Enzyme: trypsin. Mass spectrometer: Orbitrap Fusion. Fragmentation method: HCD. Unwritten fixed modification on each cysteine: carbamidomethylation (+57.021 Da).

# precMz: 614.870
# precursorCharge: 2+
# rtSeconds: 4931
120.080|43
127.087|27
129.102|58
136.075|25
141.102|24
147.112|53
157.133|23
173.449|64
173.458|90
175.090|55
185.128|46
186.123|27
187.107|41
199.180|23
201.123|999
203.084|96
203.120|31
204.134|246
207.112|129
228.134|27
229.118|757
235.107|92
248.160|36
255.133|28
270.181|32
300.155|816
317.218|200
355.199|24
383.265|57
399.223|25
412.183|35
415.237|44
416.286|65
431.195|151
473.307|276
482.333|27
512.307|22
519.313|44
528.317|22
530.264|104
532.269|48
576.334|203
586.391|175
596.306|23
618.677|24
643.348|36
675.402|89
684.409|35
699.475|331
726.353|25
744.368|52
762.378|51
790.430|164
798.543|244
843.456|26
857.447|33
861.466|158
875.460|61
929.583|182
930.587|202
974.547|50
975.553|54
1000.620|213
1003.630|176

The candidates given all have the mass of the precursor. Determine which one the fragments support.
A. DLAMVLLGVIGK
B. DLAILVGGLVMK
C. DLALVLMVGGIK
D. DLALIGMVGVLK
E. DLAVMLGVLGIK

The peptide is DLAMVLLGVIGK (A).

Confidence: 99%
Annotation: 201.123 a2; 300.155 b3; 229.118 b2; 699.475 y7; 473.307 y5; 204.134 y2; 798.543 y8; 1000.620 y10; 930.587 y9 M+1; 317.218 y3; 929.583 y9; 586.391 y6; 431.195 b4; 530.264 b5; 203.084 int(AM); 416.286 y4; 129.102 y1-H2O; 383.265 int(VLLG); 175.090 int(AM-CO); 147.112 y1; 185.128 int(LA); 415.237 int(LAMV); 187.107 y2-NH3; 643.348 b6; 270.181 int(LGV); 186.123 y2-H2O; 157.133 int(LA-CO)